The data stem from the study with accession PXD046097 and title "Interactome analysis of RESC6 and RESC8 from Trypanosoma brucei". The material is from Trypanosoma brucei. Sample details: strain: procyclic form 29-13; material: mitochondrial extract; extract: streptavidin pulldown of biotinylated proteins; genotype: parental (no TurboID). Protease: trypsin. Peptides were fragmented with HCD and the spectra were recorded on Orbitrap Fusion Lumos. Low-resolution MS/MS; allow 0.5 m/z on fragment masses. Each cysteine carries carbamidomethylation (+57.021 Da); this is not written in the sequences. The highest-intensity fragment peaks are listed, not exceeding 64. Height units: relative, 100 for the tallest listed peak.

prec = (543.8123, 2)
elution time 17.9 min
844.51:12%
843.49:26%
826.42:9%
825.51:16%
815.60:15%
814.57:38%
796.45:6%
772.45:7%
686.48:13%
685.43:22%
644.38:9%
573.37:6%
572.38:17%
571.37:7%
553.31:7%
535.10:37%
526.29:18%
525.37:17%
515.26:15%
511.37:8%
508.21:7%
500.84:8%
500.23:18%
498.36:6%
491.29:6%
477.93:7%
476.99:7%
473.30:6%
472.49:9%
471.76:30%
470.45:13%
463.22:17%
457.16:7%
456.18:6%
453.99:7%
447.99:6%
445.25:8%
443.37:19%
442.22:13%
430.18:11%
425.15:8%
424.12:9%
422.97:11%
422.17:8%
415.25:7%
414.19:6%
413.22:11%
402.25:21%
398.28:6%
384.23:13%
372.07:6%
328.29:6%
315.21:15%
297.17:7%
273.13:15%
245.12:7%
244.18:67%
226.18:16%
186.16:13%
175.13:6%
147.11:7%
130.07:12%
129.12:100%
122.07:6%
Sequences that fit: {"SGKELEKAPK": "secure"}
Modified residues: none; Formula: C47H83N13O16; Calculated monoisotopic mass: 1085.6081 Da; Explained intensity: 62%; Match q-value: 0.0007; Neutral mass: 1085.610 Da
What each peak is: 129.12: y1-H2O | 147.11: y1 | 226.18: y2-H2O | 244.18: y2 | 273.13: b3 | 297.17: y3-H2O | 315.21: y3 | 384.23: b4-H2O | 402.25: b4 | 443.37: y4 | 471.76: y8++ | 498.36: b5-NH3 | 515.26: b5 | 535.10: prec-H2O++ | 572.38: y5 | 573.37: y5 isotope | 644.38: b6 | 685.43: y6 | 686.48: y6 isotope | 772.45: b7 | 796.45: y7-H2O | 814.57: y7 | 815.60: y7 isotope | 825.51: b8-H2O | 843.49: b8 | 844.51: b8 isotope